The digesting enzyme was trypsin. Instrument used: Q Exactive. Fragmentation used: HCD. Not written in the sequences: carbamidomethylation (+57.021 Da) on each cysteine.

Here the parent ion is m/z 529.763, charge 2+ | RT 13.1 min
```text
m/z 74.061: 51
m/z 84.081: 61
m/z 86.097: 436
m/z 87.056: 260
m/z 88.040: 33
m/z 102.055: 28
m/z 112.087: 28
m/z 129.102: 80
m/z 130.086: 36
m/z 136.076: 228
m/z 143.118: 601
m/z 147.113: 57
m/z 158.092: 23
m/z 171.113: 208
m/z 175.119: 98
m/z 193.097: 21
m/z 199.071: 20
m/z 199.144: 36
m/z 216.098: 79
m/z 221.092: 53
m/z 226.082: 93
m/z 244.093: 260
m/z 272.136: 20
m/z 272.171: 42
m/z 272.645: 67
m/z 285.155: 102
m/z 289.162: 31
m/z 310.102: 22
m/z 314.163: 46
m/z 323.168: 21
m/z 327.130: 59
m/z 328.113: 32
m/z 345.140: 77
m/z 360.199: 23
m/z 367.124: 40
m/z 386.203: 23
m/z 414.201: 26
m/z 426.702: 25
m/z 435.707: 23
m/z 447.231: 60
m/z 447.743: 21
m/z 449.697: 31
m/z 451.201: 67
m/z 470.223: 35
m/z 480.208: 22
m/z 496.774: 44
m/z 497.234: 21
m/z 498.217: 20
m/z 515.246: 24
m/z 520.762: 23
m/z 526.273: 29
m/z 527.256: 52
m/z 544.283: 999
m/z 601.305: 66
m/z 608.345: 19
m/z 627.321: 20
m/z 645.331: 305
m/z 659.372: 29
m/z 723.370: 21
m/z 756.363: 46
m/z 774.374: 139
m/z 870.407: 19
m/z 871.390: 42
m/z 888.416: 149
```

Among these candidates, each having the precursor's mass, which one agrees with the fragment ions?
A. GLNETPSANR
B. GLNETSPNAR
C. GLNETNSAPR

Option: A; peptide: GLNETPSANR.

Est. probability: 90%
Identified fragments: 175.119 y1 +R, 289.162 y2 +N, 360.199 y3 +A, 447.231 y4 +S, 544.283 y5 +P, 272.645 y5²⁺, 645.331 y6 +T, 323.168 y6²⁺, 774.374 y7 +E, 888.416 y8 +N, 171.113 b2 +GL, 285.155 b3 +N, 414.201 b4 +E, 515.246 b5 +T, 158.092 y1-NH3, 272.136 y2-NH3, 526.273 y5-H2O, 527.256 y5-NH3, 627.321 y6-H2O, 314.163 y6-H2O²⁺, 756.363 y7-H2O, 870.407 y8-H2O, 871.390 y8-NH3, 435.707 y8-H2O²⁺, 497.234 b5-H2O, 498.217 b5-NH3, 143.118 a2, 386.203 a4, 520.762 parent-H2O²⁺, 216.098 int(NE-CO), 226.082 int(NE-H2O), 244.093 int(NE), 327.130 int(NET-H2O), 345.140 int(NET), 74.061 imm(T), 86.097 imm(L/I), 87.056 imm(N), 102.055 imm(E), 112.087 imm(R-NH3)